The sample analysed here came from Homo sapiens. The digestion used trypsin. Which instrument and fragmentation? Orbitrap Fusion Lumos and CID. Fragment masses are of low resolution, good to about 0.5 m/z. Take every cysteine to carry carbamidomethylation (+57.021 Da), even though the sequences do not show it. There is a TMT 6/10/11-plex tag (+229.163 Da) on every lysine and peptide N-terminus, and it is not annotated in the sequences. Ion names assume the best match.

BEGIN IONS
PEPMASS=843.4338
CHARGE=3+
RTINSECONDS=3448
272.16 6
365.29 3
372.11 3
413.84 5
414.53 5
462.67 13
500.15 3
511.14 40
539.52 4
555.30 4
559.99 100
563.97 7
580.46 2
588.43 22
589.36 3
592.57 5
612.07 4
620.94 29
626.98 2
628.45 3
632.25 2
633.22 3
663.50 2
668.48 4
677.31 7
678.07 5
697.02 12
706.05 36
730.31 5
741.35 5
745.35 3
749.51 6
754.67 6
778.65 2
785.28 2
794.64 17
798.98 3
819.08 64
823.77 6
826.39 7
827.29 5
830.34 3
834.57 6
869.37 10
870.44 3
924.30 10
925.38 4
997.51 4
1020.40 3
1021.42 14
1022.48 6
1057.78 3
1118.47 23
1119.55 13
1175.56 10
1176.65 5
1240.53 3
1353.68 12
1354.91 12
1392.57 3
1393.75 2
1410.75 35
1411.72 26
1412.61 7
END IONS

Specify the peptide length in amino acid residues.
The peptide has 22 residues.

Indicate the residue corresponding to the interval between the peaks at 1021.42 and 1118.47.
With a residue mass of 97.05, proline (P) matches the gap of 97.05.

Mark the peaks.
y2 +PR: 272.16
y5 +PPS(+79.97): 633.22
y6 +P: 730.31
y8 +PP: 924.30
y9 +P: 1021.42
y10 +P: 1118.47
y10^2+: 559.99
y11 +G: 1175.56
y11^2+: 588.43
y16^2+: 830.34
b2 +AA: 372.11
b3 +Q: 500.15
b4 +Q: 628.45
b5 +L: 741.35
b6 +Q: 869.37
b7 +Q: 997.51
b10 +EGG: 1240.53
b10^2+: 620.94
b11 +L: 1353.68
b11^2+: 677.31
b12 +G: 1410.75
b12^2+: 706.05
y6-H3PO4: 632.25
y7-H3PO4^2+: 365.29
y8-H3PO4: 826.39
y8-H3PO4^2+: 413.84
y10-H3PO4: 1020.40
y11-H3PO4^2+: 539.52
b12-H2O^2+: 697.02
y8^2+ or y9-H3PO4^2+: 462.67
y9^2+ or y10-H3PO4^2+: 511.14
b6 13C: 870.44
y8 13C: 925.38
y9 13C: 1022.48
y10 13C: 1119.55
y11 13C: 1176.65
b12 13C: 1411.72

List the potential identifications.
AAQQLQQEGGLGPPPPPPPS(+79.97)PR (0.99)